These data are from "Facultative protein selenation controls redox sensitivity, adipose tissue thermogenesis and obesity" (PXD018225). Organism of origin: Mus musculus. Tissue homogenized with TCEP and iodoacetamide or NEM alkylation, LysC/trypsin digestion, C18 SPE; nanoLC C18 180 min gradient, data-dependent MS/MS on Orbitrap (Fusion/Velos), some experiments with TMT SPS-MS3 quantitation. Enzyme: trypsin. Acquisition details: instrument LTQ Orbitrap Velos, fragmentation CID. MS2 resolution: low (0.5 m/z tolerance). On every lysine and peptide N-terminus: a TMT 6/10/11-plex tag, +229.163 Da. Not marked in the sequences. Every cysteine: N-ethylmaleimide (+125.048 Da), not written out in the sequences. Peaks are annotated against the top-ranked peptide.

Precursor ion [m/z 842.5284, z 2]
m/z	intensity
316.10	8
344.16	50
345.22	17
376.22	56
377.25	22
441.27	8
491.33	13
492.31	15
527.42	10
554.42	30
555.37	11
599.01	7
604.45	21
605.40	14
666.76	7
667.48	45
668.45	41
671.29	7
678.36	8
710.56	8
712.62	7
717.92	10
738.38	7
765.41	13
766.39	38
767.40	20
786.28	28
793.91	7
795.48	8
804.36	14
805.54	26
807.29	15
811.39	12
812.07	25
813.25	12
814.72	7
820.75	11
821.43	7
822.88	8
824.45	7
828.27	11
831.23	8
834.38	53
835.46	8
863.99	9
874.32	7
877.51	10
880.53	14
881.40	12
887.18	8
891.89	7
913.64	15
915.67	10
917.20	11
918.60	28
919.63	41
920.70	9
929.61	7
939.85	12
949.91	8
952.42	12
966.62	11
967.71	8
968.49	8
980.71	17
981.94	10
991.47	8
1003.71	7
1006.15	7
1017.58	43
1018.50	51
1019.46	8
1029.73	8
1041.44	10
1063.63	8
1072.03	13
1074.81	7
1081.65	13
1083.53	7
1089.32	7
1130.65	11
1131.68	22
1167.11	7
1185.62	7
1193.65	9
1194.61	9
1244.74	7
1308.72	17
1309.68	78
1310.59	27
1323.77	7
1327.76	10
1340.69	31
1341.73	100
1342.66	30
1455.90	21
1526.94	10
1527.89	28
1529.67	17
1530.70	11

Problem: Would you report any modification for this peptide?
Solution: No.

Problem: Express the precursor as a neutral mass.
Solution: With 1.00728 as the proton mass, (m/z − 1.00728) × 2 = 1683.042 Da.

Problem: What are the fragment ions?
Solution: a1 = 316.10, b1 = 344.16, y1 = 376.22, b2 = 441.27, y2 = 491.33, b3 = 554.42, b3 13C = 555.37, y3 = 604.45, b4 = 667.48, a5 = 738.38, b5 = 766.39, b5 13C = 767.40, y5 = 804.36, prec-NH3^2 = 834.38, b6 = 880.53, y6 = 918.60, y7 = 1017.58, b8-NH3 = 1063.63, y8 = 1130.65, b9 = 1193.65, b9 13C = 1194.61, b10 = 1308.72, y10-NH3 = 1323.77, y10 = 1340.69

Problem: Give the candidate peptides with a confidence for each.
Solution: NPLIVNSIIDK 99%

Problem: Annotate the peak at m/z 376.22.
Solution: The signal at m/z 376.22 corresponds to y1, namely the last residue (K), charge 1+.

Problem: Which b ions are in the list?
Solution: b1, b2, b3, b4, b5, b6, b9 and b10.

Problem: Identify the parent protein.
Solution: Dimethyladenosine transferase (Dimt1, Q9D0D4), residues 41 to 51.

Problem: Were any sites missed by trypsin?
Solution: Missed sites: 0.